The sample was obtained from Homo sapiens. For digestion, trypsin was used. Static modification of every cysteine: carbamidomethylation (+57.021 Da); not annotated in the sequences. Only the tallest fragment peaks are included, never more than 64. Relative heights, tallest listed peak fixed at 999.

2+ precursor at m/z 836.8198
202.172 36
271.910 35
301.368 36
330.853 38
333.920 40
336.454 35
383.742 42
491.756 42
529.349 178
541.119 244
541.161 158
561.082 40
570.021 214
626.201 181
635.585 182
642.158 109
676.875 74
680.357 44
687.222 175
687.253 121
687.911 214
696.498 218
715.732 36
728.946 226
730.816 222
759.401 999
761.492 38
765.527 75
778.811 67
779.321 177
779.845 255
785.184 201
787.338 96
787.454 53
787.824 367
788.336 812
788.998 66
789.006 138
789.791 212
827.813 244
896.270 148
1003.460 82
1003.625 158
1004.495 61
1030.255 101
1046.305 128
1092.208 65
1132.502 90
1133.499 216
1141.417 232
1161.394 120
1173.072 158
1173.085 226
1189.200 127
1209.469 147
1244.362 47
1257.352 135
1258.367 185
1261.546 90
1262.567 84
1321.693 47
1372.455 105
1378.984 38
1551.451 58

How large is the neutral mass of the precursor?
Applying (m/z − 1.00728) × 2 yields 1671.625 Da.

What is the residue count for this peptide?
13 residues long.

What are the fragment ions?
759.401: y(6)
787.824: p-H3PO4²⁺
541.119: b(4)
827.813: p-H2O²⁺
785.184: b(6)
529.349: y(4)
687.222: b(6)-H3PO4
1257.352: b(10)
1046.305: b(9)-H3PO4
1132.502: y(9)
1261.546: y(10)
1003.460: y(8)

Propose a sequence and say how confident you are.
DES(ph)EEDEDDLLQR, 0.95